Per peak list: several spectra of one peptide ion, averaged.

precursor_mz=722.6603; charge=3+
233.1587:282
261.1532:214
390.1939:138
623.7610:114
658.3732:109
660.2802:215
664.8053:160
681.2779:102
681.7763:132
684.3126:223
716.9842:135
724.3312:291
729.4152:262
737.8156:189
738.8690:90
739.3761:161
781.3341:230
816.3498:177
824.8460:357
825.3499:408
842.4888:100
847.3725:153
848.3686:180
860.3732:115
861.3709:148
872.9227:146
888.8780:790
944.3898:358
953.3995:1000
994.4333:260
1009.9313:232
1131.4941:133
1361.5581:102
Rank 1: FLEGASSIDN[+0.9840]HFYSSSFEK
Estimated confidence: very high, 99%
PTMs: deamidation on N10
Formula: C98H136N22O34
Intensity explained: 79%
Cleavages seen: 13 of 18
Protein match: Glucose-6-phosphate isomerase, cytosolic (PHI1, P49105)
Position in protein: 298-316
Protein's organism: Zea mays
Residues the ladder does not order: S14-K19
Peak annotations:
233.1587:282 [a(2)]
261.1532:214 [b(2)]
390.1939:138 [b(3)]
623.7610:114 [y(10) 2+]
658.3732:109 [?]
660.2802:215 [b(12) 2+]
664.8053:160 [?]
681.2779:102 [y(11) 2+]
681.7763:132 [y(11) 2+ 13C]
684.3126:223 [y(6)]
716.9842:135 [precursor-NH3 3+]
724.3312:291 [?]
729.4152:262 [?]
737.8156:189 [y(12) 2+]
738.8690:90 [?]
739.3761:161 [?]
781.3341:230 [y(13) 2+]
816.3498:177 [y(14)-NH3 2+]
824.8460:357 [y(14) 2+]
825.3499:408 [y(14) 2+ 13C]
842.4888:100 [?]
847.3725:153 [y(7)]
848.3686:180 [?]
860.3732:115 [y(15) 2+]
861.3709:148 [?]
872.9227:146 [?]
888.8780:790 [y(16) 2+]
944.3898:358 [y(17)-H2O 2+]
953.3995:1000 [y(17) 2+]
994.4333:260 [y(8)]
1009.9313:232 [y(18) 2+]
1131.4941:133 [y(9)]
1361.5581:102 [y(11)]

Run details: Source organism: Zea mays. For these spectra the fragmentation method was CID.